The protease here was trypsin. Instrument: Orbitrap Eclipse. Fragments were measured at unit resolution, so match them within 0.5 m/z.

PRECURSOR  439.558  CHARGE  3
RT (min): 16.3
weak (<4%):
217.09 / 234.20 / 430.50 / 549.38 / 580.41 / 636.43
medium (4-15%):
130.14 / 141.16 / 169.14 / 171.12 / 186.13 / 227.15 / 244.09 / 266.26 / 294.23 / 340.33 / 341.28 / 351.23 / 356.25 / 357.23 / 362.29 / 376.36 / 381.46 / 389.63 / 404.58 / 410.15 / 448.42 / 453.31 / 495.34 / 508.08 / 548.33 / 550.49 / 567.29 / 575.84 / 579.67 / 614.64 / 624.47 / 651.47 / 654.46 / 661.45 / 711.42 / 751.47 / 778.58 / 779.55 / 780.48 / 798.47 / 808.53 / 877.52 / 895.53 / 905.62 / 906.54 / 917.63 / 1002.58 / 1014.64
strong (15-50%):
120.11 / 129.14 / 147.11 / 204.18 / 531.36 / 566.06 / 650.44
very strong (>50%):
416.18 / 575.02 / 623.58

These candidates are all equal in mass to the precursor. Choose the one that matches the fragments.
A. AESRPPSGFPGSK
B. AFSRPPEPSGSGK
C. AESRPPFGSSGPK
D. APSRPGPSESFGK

APSRPGPSESFGK, labeled D.

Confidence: almost certain, 99%
Peak labels: 120.11 is imm(F), 129.14 is y1-H2O, 141.16 is a2, 147.11 is y1, 169.14 is b2, 186.13 is y2-H2O, 204.18 is y2, 351.23 is y3, 416.18 is y12+++, 453.31 is y9++, 531.36 is y10++, 575.02 is y11++, 623.58 is y12++, 654.46 is y6, 751.47 is y7, 808.53 is y8